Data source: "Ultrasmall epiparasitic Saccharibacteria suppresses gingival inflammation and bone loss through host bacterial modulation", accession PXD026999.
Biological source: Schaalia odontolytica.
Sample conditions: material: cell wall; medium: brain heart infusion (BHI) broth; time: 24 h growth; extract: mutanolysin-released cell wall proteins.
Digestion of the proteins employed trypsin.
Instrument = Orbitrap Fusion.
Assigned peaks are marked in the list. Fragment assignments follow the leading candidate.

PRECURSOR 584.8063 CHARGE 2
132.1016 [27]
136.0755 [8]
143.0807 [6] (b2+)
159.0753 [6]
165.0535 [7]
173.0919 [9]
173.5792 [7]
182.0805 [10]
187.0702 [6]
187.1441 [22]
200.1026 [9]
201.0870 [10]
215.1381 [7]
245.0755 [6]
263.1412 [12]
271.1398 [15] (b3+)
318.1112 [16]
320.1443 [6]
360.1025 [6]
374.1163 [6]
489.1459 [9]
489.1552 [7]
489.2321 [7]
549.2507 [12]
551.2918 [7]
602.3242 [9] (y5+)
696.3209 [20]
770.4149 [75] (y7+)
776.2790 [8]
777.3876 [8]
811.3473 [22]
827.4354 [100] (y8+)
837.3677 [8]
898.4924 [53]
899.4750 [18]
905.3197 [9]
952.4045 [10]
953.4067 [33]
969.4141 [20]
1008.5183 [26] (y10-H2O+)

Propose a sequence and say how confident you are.
#1 AAQAGPAIENAR (0.99)